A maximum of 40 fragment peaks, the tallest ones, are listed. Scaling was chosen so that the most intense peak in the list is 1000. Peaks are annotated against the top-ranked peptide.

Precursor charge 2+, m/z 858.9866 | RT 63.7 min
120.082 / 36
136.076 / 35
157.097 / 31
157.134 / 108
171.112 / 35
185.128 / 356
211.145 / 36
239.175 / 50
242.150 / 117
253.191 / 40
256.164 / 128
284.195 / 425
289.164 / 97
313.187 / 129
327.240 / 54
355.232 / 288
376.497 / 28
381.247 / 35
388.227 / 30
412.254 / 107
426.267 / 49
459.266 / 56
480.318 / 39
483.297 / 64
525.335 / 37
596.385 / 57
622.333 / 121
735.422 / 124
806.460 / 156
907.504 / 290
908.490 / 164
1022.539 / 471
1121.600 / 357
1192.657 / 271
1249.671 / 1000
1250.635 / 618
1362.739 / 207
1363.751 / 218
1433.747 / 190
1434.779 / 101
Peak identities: {"136.076": "imm Y", "157.097": "internal-VG", "157.134": "a2+", "171.112": "internal-VA", "185.128": "b2+", "242.150": "internal-ALG", "284.195": "b3+", "289.164": "y3+", "313.187": "internal-ALGA", "327.240": "a4+", "355.232": "b4+", "388.227": "y4+", "459.266": "y5+", "525.335": "b6+", "596.385": "b7+", "622.333": "y6+", "735.422": "y7+", "806.460": "y8+", "907.504": "y9+", "1022.539": "y10+", "1121.600": "y11+", "1249.671": "y13+", "1362.739": "y14+", "1363.751": "y14+ isotope", "1433.747": "y15+"}
Peptide matches:
  ALVALGAVDTALYAVGGR - confident
PTMs: none
Elemental formula: C77H129N21O23
Error: +0.9 ppm
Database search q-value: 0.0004
Observed mass: 1715.959 Da
Order not fixed by the main ion series: A1-L2, G16-R18

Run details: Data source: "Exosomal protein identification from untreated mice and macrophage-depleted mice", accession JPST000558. Sample: Mus musculus. The sample: material: plasma-derived exosomes; treatment: macrophage depletion. Protein cleavage by trypsin. The instrument used was Q Exactive.